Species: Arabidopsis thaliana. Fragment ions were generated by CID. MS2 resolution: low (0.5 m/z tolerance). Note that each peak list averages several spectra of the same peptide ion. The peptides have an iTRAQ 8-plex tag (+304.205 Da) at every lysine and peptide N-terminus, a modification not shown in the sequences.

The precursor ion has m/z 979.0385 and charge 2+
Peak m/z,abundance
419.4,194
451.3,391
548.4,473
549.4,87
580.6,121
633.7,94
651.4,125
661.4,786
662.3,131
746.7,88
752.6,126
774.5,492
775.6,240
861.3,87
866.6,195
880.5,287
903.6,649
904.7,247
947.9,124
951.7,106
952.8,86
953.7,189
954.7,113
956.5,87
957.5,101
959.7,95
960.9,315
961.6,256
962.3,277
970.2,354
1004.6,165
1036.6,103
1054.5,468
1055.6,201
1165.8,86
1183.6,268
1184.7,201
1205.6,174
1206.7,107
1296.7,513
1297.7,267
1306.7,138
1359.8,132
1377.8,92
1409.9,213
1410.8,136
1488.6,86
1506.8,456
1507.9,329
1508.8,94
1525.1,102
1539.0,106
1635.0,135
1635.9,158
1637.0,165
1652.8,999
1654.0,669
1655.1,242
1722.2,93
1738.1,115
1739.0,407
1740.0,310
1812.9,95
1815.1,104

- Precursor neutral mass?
  M = (m/z − 1.00728) × 2 = 1956.062 Da.

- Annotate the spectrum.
  m/z 451.3: y1
m/z 651.4: y3
m/z 752.6: y4
m/z 866.6: y5
m/z 953.7: y6
m/z 1054.5: y7
m/z 1183.6: y8
m/z 1296.7: y9
m/z 1409.9: y10
m/z 1539.0: y11
m/z 419.4: b1
m/z 548.4: b2
m/z 661.4: b3
m/z 774.5: b4
m/z 903.6: b5
m/z 1004.6: b6
m/z 1205.6: b8
m/z 1306.7: b9
m/z 1377.8: b10
m/z 1506.8: b11
m/z 1036.6: y7-H2O
m/z 1359.8: b10-H2O
m/z 970.2: p-H2O^2
m/z 549.4: b2+i
m/z 662.3: b3+i
m/z 775.6: b4+i
m/z 904.7: b5+i
m/z 954.7: y6+i
m/z 1055.6: y7+i
m/z 1184.7: y8+i
m/z 1206.7: b8+i
m/z 1297.7: y9+i
m/z 1410.8: y10+i
m/z 1507.9: b11+i

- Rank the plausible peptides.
  NEILETSNTAEK
Reliability: secure, 99%

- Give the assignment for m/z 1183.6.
  m/z 1183.6 is due to y8, that is, the last 8 residues (ETSNTAEK), charge 1+.

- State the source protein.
  Cystine lyase CORI3 (CORI3, Q9SUR6), residues 48 to 59.

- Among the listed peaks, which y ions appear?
  y1, y3, y4, y5, y6, y7, y8, y9, y10 and y11.

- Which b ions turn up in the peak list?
  b1, b2, b3, b4, b5, b6, b8, b9, b10 and b11.